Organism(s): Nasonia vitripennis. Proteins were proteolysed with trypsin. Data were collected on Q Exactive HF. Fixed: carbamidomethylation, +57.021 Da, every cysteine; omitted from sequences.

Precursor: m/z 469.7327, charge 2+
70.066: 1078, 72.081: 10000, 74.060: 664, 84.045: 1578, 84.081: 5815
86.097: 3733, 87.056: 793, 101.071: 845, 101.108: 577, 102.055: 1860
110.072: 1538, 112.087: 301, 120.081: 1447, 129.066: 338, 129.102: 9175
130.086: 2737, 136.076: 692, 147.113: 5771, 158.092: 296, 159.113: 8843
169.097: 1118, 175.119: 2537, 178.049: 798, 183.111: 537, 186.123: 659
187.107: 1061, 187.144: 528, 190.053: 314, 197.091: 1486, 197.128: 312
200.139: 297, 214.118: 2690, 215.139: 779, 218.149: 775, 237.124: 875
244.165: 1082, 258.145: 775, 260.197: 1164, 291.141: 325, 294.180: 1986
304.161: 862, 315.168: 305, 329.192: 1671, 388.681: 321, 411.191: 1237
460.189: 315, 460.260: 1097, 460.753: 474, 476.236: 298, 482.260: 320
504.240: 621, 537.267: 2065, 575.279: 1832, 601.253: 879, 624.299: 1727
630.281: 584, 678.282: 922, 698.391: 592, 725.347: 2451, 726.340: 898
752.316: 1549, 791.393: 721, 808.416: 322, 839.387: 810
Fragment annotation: 147.11 (y1 +K) | 294.18 (y2 +F) | 537.27 (y5 +GGE) | 624.30 (y6 +S) | 725.35 (y7 +T) | 839.39 (y8 +N) | 214.12 (b2 +VN) | 315.17 (b3 +T) | 129.10 (y1-H2O) | 130.09 (y1-NH3) | 411.19 (y8-H2O²⁺) | 197.09 (b2-NH3) | 186.12 (a2) | 72.08 (imm V) | 74.06 (imm T) | 84.05 (imm E-H2O) | 84.08 (imm K-NH3) | 87.06 (imm N) | 101.11 (imm K) | 102.06 (imm E) | 120.08 (imm F)
Suggested sequence: VNTSGGEFK
Assignment confidence: near certain
PTMs: none
Precursor mass error: +0.4 ppm
From protein: Transgelin (A0A7M7QXL9)
Protein's organism: Nasonia vitripennis
Order not shown by the fragments: G5-E7